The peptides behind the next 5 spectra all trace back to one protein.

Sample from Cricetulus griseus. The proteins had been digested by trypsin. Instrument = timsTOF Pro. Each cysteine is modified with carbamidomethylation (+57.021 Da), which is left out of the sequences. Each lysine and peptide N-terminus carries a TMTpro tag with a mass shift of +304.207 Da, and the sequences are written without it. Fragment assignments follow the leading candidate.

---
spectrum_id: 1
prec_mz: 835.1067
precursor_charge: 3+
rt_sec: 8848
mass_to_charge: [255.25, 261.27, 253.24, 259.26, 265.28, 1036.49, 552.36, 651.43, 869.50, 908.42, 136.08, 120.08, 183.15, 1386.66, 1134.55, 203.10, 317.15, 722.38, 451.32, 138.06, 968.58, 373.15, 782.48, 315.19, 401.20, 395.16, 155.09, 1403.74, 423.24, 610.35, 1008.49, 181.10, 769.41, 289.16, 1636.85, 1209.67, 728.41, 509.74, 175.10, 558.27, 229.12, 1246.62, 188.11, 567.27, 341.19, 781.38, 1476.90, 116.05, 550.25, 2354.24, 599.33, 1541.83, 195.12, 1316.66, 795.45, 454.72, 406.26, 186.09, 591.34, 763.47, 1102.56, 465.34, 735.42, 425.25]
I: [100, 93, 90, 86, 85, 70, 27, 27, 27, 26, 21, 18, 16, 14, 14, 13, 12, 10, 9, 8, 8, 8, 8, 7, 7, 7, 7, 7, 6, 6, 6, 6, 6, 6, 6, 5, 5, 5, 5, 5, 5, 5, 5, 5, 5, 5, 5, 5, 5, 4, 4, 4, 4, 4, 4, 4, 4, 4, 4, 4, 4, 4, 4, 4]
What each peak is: 451.32 is y1 +K | 552.36 is y2 +T | 651.43 is y3 +V | 782.48 is y4 +M | 869.50 is y5 +S | 968.58 is y6 +V | 406.26 is b1 +T | 908.42 is b6 | 1036.49 is b7 +Q | 1246.62 is b9 +PL | 1386.66 is b11-H2O | 1008.49 is a7
Possible sequences:
#1 TDSNGEQPLSAMVSMVTK - 0.99

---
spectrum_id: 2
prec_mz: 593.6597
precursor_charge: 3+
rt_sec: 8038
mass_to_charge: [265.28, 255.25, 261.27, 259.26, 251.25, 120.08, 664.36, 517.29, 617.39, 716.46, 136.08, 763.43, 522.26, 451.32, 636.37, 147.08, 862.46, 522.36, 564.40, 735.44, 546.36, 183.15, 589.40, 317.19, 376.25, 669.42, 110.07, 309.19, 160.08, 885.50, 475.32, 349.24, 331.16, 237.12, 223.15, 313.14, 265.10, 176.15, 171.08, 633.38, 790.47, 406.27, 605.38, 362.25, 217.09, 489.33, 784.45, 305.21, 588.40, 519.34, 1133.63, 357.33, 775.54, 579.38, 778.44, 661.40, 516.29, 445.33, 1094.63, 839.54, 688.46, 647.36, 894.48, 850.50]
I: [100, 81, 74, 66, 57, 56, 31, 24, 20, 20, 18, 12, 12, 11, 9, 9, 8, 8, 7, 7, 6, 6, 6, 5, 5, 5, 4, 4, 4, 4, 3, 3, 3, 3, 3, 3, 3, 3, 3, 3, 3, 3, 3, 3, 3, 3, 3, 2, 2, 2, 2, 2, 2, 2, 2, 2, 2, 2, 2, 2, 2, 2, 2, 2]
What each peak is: 451.32 is y1 +K | 522.36 is y2 +A | 669.42 is y3 +F | 784.45 is y4 +D | 885.50 is y5 +T | 517.29 is b2 +PD | 664.36 is b3 +F | 763.43 is b4 +V | 894.48 is b5 +M | 636.37 is a3 | 735.44 is a4 | 120.08 is imm(F) | 305.21 is whole tag
Possible sequences:
#1 PDFVMTDFAK - 0.99

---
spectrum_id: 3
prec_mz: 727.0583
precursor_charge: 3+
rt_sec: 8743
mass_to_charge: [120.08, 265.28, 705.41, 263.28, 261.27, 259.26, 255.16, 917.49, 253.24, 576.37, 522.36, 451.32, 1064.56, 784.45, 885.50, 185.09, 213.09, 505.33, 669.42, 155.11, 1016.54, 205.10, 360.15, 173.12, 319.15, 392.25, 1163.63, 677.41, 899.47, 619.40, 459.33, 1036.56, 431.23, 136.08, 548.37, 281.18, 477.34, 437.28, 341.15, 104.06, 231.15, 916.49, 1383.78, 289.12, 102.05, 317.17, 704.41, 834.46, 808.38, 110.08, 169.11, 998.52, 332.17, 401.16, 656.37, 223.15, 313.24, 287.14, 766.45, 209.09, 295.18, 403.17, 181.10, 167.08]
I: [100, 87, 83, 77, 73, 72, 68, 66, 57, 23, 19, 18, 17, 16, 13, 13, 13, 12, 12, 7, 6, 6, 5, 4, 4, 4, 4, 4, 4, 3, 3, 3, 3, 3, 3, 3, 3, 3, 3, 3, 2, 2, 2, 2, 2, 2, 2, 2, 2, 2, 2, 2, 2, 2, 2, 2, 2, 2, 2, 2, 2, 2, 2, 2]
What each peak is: 451.32 is y1 +K | 522.36 is y2 +A | 669.42 is y3 +F | 784.45 is y4 +D | 885.50 is y5 +T | 1016.54 is y6 +M | 392.25 is b1 +S | 505.33 is b2 +L | 576.37 is b3 +A | 705.41 is b4 +E | 917.49 is b6 +PD | 1064.56 is b7 +F | 1163.63 is b8 +V | 899.47 is b6-H2O | 477.34 is a2 | 548.37 is a3 | 677.41 is a4 | 1036.56 is a7 | 185.09 is PD-CO internal | 213.09 is PD internal | 332.17 is VMT internal | 360.15 is PDF internal | 102.05 is imm(E) | 104.06 is imm(M) | 120.08 is imm(F)
Possible sequences:
#1 SLAEPDFVMTDFAK - 0.99

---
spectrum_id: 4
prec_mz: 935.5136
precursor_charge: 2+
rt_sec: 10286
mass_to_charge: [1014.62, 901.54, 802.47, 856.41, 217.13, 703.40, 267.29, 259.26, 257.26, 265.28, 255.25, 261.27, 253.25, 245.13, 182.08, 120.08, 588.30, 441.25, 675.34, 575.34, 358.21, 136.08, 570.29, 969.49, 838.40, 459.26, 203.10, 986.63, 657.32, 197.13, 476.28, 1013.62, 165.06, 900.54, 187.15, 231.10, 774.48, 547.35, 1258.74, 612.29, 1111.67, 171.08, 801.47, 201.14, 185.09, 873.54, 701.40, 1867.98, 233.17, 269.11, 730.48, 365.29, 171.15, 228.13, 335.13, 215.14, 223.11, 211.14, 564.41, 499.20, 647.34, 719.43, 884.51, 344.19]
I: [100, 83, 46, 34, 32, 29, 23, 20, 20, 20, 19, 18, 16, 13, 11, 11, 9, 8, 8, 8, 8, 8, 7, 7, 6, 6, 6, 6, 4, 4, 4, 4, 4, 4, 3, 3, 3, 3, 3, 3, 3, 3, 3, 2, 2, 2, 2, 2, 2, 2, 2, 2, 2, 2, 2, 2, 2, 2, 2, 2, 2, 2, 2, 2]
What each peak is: 182.08 is y1 +Y | 269.11 is y2 +S | 499.20 is y4 +TE | 612.29 is y5 +L | 856.41 is y7 +PF | 969.49 is y8 +I | 476.28 is b2 +GN | 575.34 is b3 +V | 703.40 is b4 +Q | 802.47 is b5 +V | 901.54 is b6 +V | 1014.62 is b7 +I | 1111.67 is b8 +P | 1258.74 is b9 +F | 838.40 is y7-H2O | 884.51 is b6-NH3 | 547.35 is a3 | 774.48 is a5 | 873.54 is a6 | 986.63 is a7 | 197.13 is LT-H2O internal | 211.14 is IP internal | 215.14 is LT internal | 217.13 is PF-CO internal | 228.13 is VQ internal | 231.10 is TE internal | 245.13 is PF internal | 358.21 is IPF internal | 459.26 is PFLT internal | 588.30 is PFLTE internal | 675.34 is PFLTES internal | 120.08 is imm(F) | 136.08 is imm(Y)
Possible sequences:
#1 GNVQVVIPFLTESY - 0.99

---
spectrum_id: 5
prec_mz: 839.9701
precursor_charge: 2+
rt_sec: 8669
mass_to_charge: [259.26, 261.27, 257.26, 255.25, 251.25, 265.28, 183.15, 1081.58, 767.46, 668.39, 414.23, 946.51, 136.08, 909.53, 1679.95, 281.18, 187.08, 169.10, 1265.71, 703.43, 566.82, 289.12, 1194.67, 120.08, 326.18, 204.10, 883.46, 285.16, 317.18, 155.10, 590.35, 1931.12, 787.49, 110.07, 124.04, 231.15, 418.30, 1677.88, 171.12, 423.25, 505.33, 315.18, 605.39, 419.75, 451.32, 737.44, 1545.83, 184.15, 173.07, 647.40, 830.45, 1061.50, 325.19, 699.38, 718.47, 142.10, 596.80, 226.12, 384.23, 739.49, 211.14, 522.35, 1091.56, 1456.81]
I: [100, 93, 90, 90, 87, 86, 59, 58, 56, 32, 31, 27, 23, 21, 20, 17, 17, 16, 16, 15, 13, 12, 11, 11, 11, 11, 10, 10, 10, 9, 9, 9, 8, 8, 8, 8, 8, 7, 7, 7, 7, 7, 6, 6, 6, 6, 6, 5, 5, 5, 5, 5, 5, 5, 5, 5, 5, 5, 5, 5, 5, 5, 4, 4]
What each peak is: 204.10 is y2 +NA | 317.18 is y3 +I | 414.23 is y4 +P | 418.30 is b1 +L | 505.33 is b2 +S | 668.39 is b3 +Y | 767.46 is b4 +V | 909.53 is b6 +AA | 1081.58 is b8 +GD | 1194.67 is b9 +L | 1265.71 is b10 +A | 325.19 is PIN internal | 136.08 is imm(Y)
Possible sequences:
#1 LSYVAAGDLAPINA - 0.99

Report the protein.
Ubiquitin-like modifier-activating enzyme 1 (Uba1, G3IBG3).

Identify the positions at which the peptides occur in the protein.
TDSNGEQPLSAMVSMVTK (209-226), SLAEPDFVMTDFAK (309-322), PDFVMTDFAK (313-322), LSYVAAGDLAPINA (386-399), GNVQVVIPFLTESY (605-618).

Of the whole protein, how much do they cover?
Covered residues: 60/1058 (6%).